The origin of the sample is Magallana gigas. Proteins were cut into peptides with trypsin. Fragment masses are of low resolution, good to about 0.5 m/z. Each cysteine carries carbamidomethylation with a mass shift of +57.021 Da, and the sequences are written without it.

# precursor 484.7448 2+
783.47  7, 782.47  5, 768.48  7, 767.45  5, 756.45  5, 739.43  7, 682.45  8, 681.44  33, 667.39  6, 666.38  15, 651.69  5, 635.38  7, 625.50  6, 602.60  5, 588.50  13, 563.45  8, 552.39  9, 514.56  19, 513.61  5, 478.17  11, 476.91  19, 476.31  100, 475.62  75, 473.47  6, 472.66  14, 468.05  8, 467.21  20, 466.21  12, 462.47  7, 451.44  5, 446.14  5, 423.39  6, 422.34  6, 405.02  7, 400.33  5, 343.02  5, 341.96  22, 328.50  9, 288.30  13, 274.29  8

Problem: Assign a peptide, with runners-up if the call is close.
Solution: WTETYIR, 98%

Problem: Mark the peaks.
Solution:
475.62 prec-H2O^2
681.44 y5
288.30 y2 or b2
552.39 y4
682.45 y5 13C
782.47 y6
451.44 y3

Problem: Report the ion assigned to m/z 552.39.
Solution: The peak at m/z 552.39 is assigned to y4, which represents the last 4 residues (TYIR), charge 1+.

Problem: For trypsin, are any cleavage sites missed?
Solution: There are none.

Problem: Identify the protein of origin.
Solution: Eukaryotic translation initiation factor 3 subunit B (CGI_10021675, K1R9T2), residues 217 to 223 (other genes whose proteins hold it: 3).